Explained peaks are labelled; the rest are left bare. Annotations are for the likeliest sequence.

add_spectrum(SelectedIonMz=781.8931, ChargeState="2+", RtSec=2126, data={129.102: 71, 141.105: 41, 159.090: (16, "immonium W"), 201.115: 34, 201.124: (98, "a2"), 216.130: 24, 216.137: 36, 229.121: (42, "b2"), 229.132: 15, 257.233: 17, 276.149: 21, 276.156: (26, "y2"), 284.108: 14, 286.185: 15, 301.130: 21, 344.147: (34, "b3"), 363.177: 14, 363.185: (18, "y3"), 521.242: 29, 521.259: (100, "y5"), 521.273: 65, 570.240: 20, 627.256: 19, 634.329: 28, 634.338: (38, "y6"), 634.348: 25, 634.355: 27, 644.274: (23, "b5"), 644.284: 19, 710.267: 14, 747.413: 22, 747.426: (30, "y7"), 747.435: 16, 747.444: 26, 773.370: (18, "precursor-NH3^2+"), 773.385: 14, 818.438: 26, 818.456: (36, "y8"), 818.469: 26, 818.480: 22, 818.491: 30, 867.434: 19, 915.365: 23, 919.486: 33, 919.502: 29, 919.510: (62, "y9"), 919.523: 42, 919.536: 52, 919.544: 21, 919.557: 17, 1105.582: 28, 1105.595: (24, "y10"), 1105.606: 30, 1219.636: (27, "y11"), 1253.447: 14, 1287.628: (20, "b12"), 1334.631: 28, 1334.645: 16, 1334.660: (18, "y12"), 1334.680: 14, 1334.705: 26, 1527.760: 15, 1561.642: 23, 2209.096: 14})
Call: DLDNWTALISASKE
Reliability: 0.99
Alternative assignments: none
Mods: none
Formula: C68H107N17O25
Error: +5.9 ppm
Bond coverage: 10 of 13
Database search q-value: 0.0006
Protein match: Kinase D-interacting substrate of 220 kDa (KIDINS220, Q9ULH0)
Residues: 68-81
Protein's organism: Homo sapiens
Residues the ladder does not order: D1-L2, S10-A11, K13-E14

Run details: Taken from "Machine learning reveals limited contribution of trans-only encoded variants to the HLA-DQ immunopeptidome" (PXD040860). Species of origin: Homo sapiens. Conditions of this sample: run type: fraction series; strain: IHW09060; material: HLA-homozygous B lymphoblastoid cells; medium: RPMI with 15% fetal bovine serum and sodium pyruvate; extract: HLA-DQ-bound peptides (SPVL3 antibody affinity eluate); fraction: RP-HPLC fraction 24. No enzymatic digestion preceded the measurement of these peptides. The instrument in this experiment was TripleTOF 5600.